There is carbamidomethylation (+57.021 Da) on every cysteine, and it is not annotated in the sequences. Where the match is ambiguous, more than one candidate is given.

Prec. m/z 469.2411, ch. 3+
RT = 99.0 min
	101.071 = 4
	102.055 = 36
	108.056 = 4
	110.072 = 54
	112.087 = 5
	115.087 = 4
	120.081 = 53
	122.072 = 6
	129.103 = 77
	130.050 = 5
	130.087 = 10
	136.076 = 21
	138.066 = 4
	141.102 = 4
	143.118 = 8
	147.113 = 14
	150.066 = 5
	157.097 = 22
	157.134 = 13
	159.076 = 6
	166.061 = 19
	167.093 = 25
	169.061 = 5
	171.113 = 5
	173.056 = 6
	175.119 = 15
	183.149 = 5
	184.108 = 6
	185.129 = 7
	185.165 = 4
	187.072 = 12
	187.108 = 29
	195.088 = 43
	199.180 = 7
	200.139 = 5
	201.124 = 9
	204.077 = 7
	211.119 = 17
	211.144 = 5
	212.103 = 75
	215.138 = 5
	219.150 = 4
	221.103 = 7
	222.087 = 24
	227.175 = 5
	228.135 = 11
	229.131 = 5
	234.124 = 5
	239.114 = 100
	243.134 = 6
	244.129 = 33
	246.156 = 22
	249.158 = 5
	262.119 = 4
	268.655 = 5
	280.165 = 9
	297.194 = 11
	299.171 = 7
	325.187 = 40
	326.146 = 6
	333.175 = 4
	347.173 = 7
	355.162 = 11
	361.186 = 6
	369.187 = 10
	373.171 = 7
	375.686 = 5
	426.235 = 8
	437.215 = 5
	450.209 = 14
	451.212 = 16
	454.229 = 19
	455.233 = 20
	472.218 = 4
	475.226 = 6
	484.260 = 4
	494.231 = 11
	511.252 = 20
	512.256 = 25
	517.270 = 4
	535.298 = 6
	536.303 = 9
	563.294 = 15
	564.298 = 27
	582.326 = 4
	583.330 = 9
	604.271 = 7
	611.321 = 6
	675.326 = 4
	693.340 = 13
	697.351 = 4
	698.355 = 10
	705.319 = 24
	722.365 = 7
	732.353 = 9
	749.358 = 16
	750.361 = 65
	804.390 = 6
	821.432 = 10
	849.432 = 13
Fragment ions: {"y1": 175.119, "y2": 246.156, "y3": 361.186, "y4": 475.226, "y5": 604.271, "y6": 705.319, "y7": 804.390, "b2": 157.097, "b3": 228.135, "y2-17": 229.131, "a2": 129.103, "a3": 200.139, "imm(E)": 102.055, "imm(R-17)": 112.087, "imm(F)": 120.081}
Match: GVAINFVTENDAR
P(correct): 99%
Modifications: none
Molecular formula: C60H96N18O21
Monoisotopic mass: 1404.6997 Da
Bond coverage: 9 of 12
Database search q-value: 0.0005
Source protein: Eukaryotic initiation factor 4A (inf-1, P27639)
Position in protein: 366-378
Residues whose order the peaks leave open: G1-V2, I4-F6

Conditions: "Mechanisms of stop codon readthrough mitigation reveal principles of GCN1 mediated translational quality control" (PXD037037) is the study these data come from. The study covers Caenorhabditis elegans and Homo sapiens. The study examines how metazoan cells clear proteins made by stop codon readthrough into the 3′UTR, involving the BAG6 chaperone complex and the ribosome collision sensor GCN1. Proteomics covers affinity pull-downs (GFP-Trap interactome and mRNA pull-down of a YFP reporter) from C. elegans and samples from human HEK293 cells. Protein digestion was performed with trypsin. Instrument = Q Exactive HF; fragmentation = HCD.